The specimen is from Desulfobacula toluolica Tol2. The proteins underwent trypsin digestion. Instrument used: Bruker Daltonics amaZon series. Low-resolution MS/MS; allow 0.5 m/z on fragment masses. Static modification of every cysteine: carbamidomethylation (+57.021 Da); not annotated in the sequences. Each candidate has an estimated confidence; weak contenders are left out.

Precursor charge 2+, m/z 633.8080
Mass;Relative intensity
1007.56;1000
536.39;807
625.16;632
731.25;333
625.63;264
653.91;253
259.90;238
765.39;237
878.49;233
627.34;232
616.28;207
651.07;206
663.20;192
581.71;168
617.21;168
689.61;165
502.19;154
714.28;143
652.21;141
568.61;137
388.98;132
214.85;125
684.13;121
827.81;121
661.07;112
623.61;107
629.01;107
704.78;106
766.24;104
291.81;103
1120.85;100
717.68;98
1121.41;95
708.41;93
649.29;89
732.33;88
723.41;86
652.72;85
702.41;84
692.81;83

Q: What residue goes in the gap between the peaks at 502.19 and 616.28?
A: Here the gap is 114.09, a match for asparagine (N) with its residue mass of 114.04.

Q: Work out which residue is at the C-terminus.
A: K, that is, lysine.

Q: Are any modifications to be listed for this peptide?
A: No reportable modification.

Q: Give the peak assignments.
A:
| m/z | ion |
|---|---|
| 259.90 | b2 |
| 388.98 | b3 or y3 |
| 502.19 | b4 |
| 536.39 | y4 |
| 616.28 | b5 |
| 625.16 | precursor-H2O++ |
| 651.07 | y5 |
| 714.28 | b6-NH3 |
| 731.25 | b6 |
| 732.33 | b6 isotope |
| 765.39 | y6 |
| 766.24 | y6 isotope |
| 878.49 | y7 or b7 |
| 1007.56 | y8 |

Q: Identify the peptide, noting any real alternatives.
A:
1. MKEINDFIEK (prob. 0.99)

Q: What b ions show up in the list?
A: b2, b4, b5 and b6.

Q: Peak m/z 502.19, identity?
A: Identity of m/z 502.19: b4 - the first 4 residues (MKEI), charge 1+.